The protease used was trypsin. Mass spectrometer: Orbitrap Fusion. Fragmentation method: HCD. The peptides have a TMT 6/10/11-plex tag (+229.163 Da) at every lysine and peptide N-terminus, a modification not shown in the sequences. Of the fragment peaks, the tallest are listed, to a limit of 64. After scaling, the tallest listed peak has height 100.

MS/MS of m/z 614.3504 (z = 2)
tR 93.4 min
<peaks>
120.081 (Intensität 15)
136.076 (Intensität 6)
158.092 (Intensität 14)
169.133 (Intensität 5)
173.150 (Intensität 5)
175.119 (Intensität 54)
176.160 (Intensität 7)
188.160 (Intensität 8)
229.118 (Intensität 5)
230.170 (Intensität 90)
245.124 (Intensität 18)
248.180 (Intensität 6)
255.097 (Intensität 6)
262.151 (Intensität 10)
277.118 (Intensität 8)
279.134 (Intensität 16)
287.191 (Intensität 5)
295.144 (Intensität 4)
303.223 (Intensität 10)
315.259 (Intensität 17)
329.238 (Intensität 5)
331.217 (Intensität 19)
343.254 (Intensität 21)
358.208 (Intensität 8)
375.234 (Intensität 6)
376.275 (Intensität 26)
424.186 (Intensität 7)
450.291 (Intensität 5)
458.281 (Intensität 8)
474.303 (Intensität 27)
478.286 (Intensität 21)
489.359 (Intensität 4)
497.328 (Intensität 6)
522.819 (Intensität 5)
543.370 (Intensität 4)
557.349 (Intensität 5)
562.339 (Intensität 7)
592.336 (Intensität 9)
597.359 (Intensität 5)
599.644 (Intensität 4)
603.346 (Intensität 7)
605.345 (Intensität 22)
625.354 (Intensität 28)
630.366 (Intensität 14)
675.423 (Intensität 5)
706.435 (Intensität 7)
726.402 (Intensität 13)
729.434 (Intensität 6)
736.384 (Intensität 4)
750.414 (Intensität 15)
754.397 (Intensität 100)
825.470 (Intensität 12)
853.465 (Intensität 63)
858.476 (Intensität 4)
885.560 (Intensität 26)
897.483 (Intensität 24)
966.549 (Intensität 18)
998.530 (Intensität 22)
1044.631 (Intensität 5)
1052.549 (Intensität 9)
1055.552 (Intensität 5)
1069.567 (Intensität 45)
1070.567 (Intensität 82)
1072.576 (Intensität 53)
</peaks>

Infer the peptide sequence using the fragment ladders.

The neutral mass of the precursor (m/z 614.3504, 2+) is 1226.686 Da.

Take water plus a proton (19.018) as the start and read the y series from the C-terminus:
y1 175.119: +156.101 = R
y2 262.151: +87.032 = S
y3 375.234: +113.083 = L/I
y4 474.303: +99.069 = V
y5 603.346: +129.043 = E
y6 750.414: +147.068 = F
y7 897.483: +147.069 = F
From: last y ion; to: whole peptide (MH+); difference: 330.21 = T with the terminal +229.16

b ions read from the N-terminal end; the starting point is a proton (1.007):
b1 331.217: +330.210 = T with the terminal +229.16
b2 478.286: +147.069 = F
b3 625.354: +147.068 = F
b4 754.397: +129.043 = E
b5 853.465: +99.068 = V
b6 966.549: +113.084 = L/I
Step from the last b ion to MH+ less water: 243.13 = possibly R + S

The peptide TFFEVLSR is the match, with a theoretical mass of 1226.686 Da. These steps cannot tell L from I.

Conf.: 99%
Fragment annotation: {"y1": 175.119, "y2": 262.151, "y3": 375.234, "y4": 474.303, "y5": 603.346, "y6": 750.414, "y7": 897.483, "b1": 331.217, "b2": 478.286, "b3": 625.354, "b4": 754.397, "b5": 853.465, "b6": 966.549, "y1-NH3": 158.092, "y2-NH3": 245.124, "y3-NH3": 358.208, "b4-H2O": 736.384, "a1": 303.223, "a2": 450.291, "a3": 597.359, "a4": 726.402, "a5": 825.470, "parent-H2O^2": 605.345, "internal-EV": 229.118, "internal-FE": 277.118, "internal-FF": 295.144, "internal-FFE": 424.186, "imm F": 120.081, "intact tag": 230.170}